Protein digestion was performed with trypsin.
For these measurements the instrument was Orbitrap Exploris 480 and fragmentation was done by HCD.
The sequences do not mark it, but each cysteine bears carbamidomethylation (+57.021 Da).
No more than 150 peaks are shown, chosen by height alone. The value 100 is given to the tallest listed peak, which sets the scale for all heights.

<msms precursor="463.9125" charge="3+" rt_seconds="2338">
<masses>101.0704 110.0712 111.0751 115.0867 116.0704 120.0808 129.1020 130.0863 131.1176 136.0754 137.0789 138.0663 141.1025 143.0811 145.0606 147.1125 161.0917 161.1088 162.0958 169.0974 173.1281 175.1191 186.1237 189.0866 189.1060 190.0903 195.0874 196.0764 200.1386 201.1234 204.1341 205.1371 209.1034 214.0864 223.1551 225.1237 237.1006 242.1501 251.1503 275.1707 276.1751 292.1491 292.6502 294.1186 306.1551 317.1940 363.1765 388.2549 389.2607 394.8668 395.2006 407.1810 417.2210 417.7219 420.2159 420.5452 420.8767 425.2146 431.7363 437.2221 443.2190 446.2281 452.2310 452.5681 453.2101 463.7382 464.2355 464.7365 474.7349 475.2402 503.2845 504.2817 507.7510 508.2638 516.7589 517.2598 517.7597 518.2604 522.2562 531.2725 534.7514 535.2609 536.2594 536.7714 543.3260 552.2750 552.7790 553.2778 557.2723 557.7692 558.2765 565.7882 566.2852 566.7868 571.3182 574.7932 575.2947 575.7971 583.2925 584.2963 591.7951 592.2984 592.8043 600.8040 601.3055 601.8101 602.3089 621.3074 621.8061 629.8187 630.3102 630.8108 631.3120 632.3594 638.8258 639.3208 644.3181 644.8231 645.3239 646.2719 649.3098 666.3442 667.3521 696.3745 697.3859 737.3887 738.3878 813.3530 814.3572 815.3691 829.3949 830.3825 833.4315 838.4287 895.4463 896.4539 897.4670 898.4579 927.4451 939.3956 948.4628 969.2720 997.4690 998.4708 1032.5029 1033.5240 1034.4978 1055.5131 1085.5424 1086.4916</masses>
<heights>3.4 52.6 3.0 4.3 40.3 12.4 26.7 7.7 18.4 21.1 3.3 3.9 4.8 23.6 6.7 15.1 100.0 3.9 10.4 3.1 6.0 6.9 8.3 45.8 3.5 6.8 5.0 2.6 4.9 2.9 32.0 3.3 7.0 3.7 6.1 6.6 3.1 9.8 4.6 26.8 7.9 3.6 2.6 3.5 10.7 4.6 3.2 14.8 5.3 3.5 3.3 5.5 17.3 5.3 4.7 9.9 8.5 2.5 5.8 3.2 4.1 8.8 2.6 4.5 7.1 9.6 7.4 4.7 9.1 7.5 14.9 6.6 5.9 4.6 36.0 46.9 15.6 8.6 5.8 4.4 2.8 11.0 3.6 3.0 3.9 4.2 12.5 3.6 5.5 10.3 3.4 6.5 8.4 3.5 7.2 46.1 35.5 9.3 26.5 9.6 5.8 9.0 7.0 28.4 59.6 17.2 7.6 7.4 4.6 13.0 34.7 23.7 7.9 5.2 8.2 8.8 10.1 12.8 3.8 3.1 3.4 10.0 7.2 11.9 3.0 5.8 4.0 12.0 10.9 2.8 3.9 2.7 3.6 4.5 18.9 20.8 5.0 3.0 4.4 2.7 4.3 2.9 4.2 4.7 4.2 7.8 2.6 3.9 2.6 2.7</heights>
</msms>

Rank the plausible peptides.
#1 IQSLDHIHEAAR (99%)

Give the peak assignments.
101.0704 immonium Q, 110.0712 immonium H, 111.0751 immonium H isotope, 175.1191 y1, 225.1237 b2-NH3, 242.1501 b2, 292.1491 y5^2+, 292.6502 y5^2+ isotope, 317.1940 y3, 417.2210 y7^2+, 417.7219 y7^2+ isotope, 446.2281 y4, 453.2101 int(SLDH), 474.7349 y8^2+, 475.2402 y8^2+ isotope, 531.2725 y9^2+, 565.7882 y10-H2O^2+, 566.2852 y10-NH3^2+, 566.7868 y10-NH3^2+ isotope, 574.7932 y10^2+, 575.2947 y10^2+ isotope, 575.7971 y10^2+ 2nd isotope, 583.2925 y5, 584.2963 y5 isotope, 629.8187 y11-H2O^2+, 630.3102 y11-NH3^2+, 630.8108 y11-NH3^2+ isotope, 631.3120 y11-NH3^2+ 2nd isotope, 638.8258 y11^2+, 696.3745 y6, 833.4315 y7, 948.4628 y8, 1055.5131 b9-H2O
Probably co-isolated: TSPAHGTAYDIAGK, charge 3, m/z 463.56; its peaks: 147.1125 y1, 189.0866 b2, 204.1341 y2, 275.1707 y3, 388.2549 y4, 503.2845 y5, 666.3442 y6, 838.4287 y8, 895.4463 y9, 1032.5029 y10